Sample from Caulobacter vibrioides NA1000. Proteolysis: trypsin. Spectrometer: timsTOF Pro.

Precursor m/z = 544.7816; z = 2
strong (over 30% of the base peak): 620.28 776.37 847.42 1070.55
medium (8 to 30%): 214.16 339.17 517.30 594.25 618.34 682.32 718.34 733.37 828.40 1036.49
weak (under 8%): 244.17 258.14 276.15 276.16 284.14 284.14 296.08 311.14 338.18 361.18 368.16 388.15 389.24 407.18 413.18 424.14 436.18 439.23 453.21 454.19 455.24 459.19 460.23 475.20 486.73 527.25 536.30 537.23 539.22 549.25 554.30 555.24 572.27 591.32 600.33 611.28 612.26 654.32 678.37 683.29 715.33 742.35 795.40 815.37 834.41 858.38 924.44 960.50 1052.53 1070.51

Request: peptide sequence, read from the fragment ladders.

Precursor (2+) at m/z 544.7816: neutral mass 1087.549 Da.

Reading the y ions from the C-terminus, with water plus a proton (19.018) as the start:
y2 276.16: +257.14 = a gap that may be E + K, or R + T (this step gives no order)
y3 389.24: +113.08 = L/I
y(n) 517.30: +128.06 = a gap that may be Q, or A + G (this step gives no order)
y(n) 618.34: +101.04 = T
y(n) 733.37: +115.03 = D
y(n) 847.42: +114.05 = N
y(n) 960.50: +113.08 = L/I
Step from the last y ion to MH+: 128.06 = Q

From these steps alone: QLNDT[gap 128.06]L[gap 257.14]. Each L may be isoleucine.

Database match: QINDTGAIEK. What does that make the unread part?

The gap of 128.06 is GA, calculated 128.059.
The gap of 257.14 is EK, calculated 257.138.
Total: 1087.551 Da calculated, 1087.549 Da from the precursor.

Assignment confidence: 99%
Peak identities: 276.16 (y2); 389.24 (y3); 517.30 (y5); 618.34 (y6); 733.37 (y7); 847.42 (y8); 960.50 (y9); 572.27 (b5); 258.14 (y2-18); 600.33 (y6-18); 338.18 (b3-18); 339.17 (b3-17); 453.21 (b4-18); 454.19 (b4-17); 555.24 (b5-17); 611.28 (b6-18); 612.26 (b6-17); 682.32 (b7-18); 683.29 (b7-17); 795.40 (b8-18); 924.44 (b9-18); 214.16 (a2); 388.15 (int NDTG)